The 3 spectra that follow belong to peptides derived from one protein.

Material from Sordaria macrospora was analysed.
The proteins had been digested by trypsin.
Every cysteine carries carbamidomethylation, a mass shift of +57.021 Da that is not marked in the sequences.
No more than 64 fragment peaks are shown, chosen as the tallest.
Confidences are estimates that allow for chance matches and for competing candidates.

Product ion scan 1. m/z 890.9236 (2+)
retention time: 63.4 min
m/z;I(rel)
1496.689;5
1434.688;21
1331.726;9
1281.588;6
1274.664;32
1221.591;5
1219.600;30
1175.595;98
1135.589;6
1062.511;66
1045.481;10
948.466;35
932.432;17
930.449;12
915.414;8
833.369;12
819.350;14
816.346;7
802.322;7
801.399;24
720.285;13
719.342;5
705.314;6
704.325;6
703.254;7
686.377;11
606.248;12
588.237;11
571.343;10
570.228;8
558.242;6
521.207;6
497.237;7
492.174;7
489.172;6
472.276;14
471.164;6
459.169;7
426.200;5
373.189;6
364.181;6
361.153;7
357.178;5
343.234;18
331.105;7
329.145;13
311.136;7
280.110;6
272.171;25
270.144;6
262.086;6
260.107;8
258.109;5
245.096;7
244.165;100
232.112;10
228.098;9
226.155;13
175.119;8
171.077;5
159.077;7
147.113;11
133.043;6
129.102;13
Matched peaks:
mz,ion
147.113,y1 +K
244.165,y2 +P
343.234,y3 +V
472.276,y4 +E
571.343,y5 +V
686.377,y6 +D
801.399,y7 +D
948.466,y8 +F
1062.511,y9 +N
1175.595,y10 +L
1274.664,y11 +V
1434.688,y12 +C
159.077,b2 +AS
719.342,b7
129.102,y1-H2O
226.155,y2-H2O
930.449,y8-H2O
1045.481,y9-NH3
228.098,b3-H2O
329.145,b4-H2O
489.172,b5-H2O
232.112,internal-CV-CO
260.107,internal-CV
262.086,internal-TC
361.153,internal-TCV
373.189,internal-CVL
459.169,internal-DDVE
492.174,internal-NFDD
133.043,C(cam) immonium
First choice: ASSTCVLNFDDVEVPK
How sure: confident
Other possibilities: none found

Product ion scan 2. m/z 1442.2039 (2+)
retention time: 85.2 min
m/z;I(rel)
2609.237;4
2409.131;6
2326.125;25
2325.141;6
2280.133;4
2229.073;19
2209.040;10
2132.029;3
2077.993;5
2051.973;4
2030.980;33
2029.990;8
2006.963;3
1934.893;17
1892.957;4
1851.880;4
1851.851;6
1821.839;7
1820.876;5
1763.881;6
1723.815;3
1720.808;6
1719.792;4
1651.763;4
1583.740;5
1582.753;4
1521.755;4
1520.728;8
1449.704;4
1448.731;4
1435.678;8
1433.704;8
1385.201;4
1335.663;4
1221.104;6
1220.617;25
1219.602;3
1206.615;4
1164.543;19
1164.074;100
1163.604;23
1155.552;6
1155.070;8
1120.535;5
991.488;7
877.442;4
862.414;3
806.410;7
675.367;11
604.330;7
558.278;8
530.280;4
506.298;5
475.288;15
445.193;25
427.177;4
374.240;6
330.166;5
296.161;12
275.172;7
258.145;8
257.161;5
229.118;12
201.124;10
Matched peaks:
mz,ion
275.172,y2 +QK
374.240,y3 +V
475.288,y4 +T
604.330,y5 +E
675.367,y6 +A
806.410,y7 +M
877.442,y8 +A
991.488,y9 +N
1120.535,y10 +E
1219.602,y11 +V
1435.678,y13 +SE
1582.753,y14 +F
1719.792,y15 +H
1820.876,y16 +T
2030.980,y18 +PI
2132.029,y19 +T
2229.073,y20 +P
2326.125,y21 +P
229.118,b2 +DI
330.166,b3 +T
445.193,b4 +D
558.278,b5 +L
1448.731,b13
1763.881,b16 +SEV
1892.957,b17 +E
2006.963,b18 +N
2077.993,b19 +A
2209.040,b20 +M
2409.131,b22 +AE
2609.237,b24 +TV
257.161,y2-H2O
258.145,y2-NH3
1155.070,y21-NH3²⁺
427.177,b4-H2O
201.124,a2
530.280,a5
1433.704,prec-NH3²⁺
296.161,internal-PPT
506.298,internal-PPTPI
1720.808,y15+i
First choice: DITDLPPTPITHFSEVENAMAETVQK
How sure: confident
Other possibilities: none found

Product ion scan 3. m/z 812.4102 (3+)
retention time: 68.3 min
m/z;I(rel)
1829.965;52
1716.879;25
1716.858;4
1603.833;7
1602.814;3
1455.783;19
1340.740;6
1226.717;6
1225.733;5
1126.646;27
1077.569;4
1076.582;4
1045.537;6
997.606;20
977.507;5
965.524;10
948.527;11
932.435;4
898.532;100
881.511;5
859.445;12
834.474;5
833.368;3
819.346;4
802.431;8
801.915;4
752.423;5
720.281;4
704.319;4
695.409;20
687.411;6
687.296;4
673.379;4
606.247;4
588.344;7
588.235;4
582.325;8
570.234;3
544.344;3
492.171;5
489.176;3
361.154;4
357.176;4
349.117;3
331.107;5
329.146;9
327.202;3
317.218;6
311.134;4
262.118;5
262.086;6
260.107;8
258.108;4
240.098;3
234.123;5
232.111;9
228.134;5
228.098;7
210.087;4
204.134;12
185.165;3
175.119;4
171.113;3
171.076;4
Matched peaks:
mz,ion
204.134,y2 +GK
317.218,y3 +L
544.344,y5 +NL
673.379,y6 +E
898.532,y8 +PK
997.606,y9 +V
1126.646,y10 +E
1225.733,y11 +V
1340.740,y12 +D
1455.783,y13 +D
1602.814,y14 +F
801.915,y14²⁺
1716.879,y15 +N
1829.965,y16 +L
606.247,b6
833.368,b8 +LN
881.511,y8-NH3
228.098,b3-H2O
329.146,b4-H2O
489.176,b5-H2O
588.235,b6-H2O
171.113,internal-LG
228.134,internal-LN
232.111,internal-CV-CO
234.123,internal-NF-CO
260.107,internal-CV
262.086,internal-TC
262.118,internal-NF
327.202,internal-VLN
331.107,internal-STC-H2O
349.117,internal-STC
357.176,internal-ENL
361.154,internal-TCV
492.171,internal-NFDD
582.325,internal-PKENL
695.409,internal-PKENLL
First choice: ASSTCVLNFDDVEVPKENLLGK
How sure: confident
Other possibilities: none found

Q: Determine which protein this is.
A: short-chain 2-methylacyl-CoA dehydrogenase (SMACR_04665, A0A8S8ZVA9).

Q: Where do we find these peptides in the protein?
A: DITDLPPTPITHFSEVENAMAETVQK (43-68), ASSTCVLNFDDVEVPK (255-270), ASSTCVLNFDDVEVPKENLLGK (255-276).

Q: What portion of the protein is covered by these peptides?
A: 48 of its 418 residues (11%).